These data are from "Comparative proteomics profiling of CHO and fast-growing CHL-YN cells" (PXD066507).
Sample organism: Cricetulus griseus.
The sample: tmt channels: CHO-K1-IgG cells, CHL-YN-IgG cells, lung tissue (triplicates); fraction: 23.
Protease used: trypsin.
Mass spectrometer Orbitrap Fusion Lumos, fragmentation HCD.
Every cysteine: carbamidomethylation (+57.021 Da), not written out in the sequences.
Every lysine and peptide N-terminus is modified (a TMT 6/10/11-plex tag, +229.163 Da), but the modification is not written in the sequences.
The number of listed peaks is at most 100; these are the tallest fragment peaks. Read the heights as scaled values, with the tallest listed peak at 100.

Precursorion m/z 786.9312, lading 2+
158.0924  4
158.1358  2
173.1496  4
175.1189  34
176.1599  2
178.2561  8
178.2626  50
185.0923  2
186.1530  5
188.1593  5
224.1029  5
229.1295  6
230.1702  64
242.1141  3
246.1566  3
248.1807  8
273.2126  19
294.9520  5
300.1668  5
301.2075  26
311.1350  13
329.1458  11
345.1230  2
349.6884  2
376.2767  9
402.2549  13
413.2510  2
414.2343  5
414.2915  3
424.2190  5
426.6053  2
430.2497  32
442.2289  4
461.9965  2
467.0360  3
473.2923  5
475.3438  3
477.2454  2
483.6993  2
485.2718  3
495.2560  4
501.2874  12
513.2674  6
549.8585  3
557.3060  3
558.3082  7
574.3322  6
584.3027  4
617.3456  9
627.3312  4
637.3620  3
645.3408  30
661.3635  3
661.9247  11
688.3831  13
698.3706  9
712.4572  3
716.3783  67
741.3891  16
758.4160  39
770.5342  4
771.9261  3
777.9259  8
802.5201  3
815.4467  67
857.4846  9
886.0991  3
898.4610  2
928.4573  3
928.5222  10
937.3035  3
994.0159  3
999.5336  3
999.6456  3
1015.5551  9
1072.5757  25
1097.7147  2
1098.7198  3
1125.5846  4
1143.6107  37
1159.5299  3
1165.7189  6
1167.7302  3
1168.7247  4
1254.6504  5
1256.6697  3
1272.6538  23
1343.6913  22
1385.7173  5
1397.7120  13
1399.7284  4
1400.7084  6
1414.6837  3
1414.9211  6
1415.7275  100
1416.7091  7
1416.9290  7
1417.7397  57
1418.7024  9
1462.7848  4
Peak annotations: b6 (716.3783); b7 (815.4467); cleaved tag (230.1702); y8 (758.4160); y13 (1143.6107); y1 (175.1189); b2 (430.2497); b5 (645.3408); b1 (301.2075); y12 (1072.5757); y14 (1272.6538); a1 (273.2126); y8-NH3 (741.3891); a6 (688.3831); a2 (402.2549); b3 (501.2874); int(PSGS) (329.1458); y10 (928.5222); y9 (857.4846); y11 (1015.5551); b6-H2O (698.3706); a5 (617.3456); precursor-H2O 2+ (777.9259); b4 (558.3082); int(PSGSLA) (513.2674); y6 (574.3322); y2-NH3 (229.1295); a3 (473.2923); y3-NH3 (300.1668); int(PSG-H2O) (224.1029); y14-H2O (1254.6504); b5-H2O (627.3312); int(PSGSL) (442.2289); y1-NH3 (158.0924); b11-H2O (1125.5846); b12 (1256.6697); y7 (661.3635); int(PSG) (242.1141); b9 (999.5336); y2 (246.1566); y6-NH3 (557.3060); int(PS) (185.0923); y4-NH3 (413.2510)
Proposed peptide: AEAGSAVPSGSLAAR
Confidence: 99%
Next best: none
PTMs: only the fixed ones | Molecular formula: C63[13C]4H114N19[15N]O23 | Calculated mass: 1571.8470 Da | Matched intensity: 59% | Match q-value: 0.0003 | Precursor neutral mass: 1571.848 Da